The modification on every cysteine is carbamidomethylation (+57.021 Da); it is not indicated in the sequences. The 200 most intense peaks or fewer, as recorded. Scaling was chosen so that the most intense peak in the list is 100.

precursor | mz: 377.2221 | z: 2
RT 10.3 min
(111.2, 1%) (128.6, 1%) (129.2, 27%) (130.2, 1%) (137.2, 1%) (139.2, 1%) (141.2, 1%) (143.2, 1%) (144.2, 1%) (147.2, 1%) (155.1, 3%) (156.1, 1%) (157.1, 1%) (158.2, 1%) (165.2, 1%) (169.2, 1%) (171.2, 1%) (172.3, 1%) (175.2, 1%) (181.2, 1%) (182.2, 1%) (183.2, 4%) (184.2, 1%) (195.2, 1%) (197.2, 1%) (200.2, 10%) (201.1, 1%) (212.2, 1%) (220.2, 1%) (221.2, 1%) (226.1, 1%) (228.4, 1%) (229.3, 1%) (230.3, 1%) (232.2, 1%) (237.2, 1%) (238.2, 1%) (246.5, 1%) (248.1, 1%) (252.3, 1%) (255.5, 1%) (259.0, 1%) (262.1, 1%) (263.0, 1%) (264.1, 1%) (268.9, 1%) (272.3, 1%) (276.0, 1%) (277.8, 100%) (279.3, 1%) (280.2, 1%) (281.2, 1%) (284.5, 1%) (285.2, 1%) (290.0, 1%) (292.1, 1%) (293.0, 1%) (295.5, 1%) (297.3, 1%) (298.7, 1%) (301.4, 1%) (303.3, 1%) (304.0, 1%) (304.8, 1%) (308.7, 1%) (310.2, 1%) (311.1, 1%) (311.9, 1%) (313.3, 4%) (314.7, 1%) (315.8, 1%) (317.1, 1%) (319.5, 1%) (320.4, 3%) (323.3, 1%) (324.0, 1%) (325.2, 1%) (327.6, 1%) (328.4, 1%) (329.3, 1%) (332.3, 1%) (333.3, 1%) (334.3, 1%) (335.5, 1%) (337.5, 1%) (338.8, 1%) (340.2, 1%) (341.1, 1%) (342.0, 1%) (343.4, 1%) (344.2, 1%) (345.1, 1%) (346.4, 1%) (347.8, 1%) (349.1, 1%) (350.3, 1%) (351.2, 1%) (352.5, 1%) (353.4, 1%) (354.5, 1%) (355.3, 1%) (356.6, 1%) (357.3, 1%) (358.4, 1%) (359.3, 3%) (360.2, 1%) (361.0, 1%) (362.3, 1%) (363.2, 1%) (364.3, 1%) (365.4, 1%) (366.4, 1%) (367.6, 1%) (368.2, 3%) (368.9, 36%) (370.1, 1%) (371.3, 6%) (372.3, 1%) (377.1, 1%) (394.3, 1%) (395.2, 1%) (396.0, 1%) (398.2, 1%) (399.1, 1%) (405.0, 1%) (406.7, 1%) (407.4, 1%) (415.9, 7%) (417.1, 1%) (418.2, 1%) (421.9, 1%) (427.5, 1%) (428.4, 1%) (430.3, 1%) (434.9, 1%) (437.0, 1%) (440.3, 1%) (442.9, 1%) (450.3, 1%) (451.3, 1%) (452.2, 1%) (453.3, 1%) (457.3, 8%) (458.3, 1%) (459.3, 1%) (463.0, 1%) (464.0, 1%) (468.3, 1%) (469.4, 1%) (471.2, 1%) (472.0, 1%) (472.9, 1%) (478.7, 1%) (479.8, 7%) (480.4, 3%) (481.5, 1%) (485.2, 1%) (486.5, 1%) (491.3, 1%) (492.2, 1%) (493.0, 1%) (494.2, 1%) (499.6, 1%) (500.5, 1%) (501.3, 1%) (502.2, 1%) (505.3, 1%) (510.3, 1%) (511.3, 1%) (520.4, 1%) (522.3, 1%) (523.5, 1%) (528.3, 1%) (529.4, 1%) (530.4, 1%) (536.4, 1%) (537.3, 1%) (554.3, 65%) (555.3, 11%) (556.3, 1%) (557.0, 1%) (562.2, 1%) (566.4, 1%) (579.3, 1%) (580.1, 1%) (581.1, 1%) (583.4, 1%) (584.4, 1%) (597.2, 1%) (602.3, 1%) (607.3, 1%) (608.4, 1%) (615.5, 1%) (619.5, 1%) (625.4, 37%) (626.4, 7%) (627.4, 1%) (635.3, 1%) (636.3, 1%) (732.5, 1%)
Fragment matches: 457.3 is y_4, 554.3 is y_5, 277.8 is y_5^2, 625.4 is y_6, 313.3 is y_6^2, 200.2 is b_2, 183.2 is b_2-NH3, 368.2 is prec-H2O^2, 458.3 is y_4 iso1, 555.3 is y_5 iso1, 626.4 is y_6 iso1
Putative IDs:
#1 KAPPQGR (prob. 0.99)
Modifications: none | Molecular formula: C32H56N12O9 | Explained intensity: 64% | Cleavages seen: 3 of 6 | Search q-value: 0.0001 | Protein match: Vesicle-fusing ATPase (Nsf, P46460)

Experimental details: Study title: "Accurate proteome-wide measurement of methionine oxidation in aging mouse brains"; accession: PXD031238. The sample material stems from Mus musculus. Sample details: strain: C57BL/6; material: brain cortex. The protease used was trypsin. Fragment spectra were generated by CID and measured on Orbitrap Fusion Lumos. Expect fragment mass errors of up to 0.5 m/z.